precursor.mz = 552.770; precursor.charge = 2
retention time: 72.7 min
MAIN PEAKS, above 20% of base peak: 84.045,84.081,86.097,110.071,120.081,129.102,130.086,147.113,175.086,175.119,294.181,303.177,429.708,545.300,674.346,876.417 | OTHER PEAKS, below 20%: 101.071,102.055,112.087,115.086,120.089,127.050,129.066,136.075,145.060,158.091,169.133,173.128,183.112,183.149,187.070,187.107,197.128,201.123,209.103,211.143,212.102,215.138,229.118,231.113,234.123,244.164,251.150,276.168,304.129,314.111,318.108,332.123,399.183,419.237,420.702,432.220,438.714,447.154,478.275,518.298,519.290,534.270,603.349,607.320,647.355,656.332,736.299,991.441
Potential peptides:
  LDW(ox)ELEQR (90%)
Chemical formula: C48H73N13O17
Monoisotopic mass: 1103.5247 Da
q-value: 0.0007
Protein match: THO complex subunit 5 homolog (Thoc5, Q8BKT7)
Neutral mass: 1103.525 Da
Interpreted peaks:
175.12 → y1
303.18 → y2
432.22 → y3
545.30 → y4
674.35 → y5
876.42 → y6
438.71 → y6 2+
991.44 → y7
229.12 → b2
158.09 → y1-NH3
656.33 → y5-H2O
429.71 → y6-H2O 2+
201.12 → a2
84.05 → immonium E-H2O
86.10 → immonium L/I
101.07 → immonium Q
102.06 → immonium E
112.09 → immonium R-NH3

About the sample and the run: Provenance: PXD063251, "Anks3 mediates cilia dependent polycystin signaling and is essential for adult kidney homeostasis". Material from Mus musculus was analysed. Experimental condition: strain: Pkd1 flox/flox; Pax8rtTA; TetOCre; material: primary kidney cell culture; extract: anti-Anks3 immunoprecipitate, 75 kDa gel band. Protein cleavage by trypsin. Instrument: Q Exactive Plus.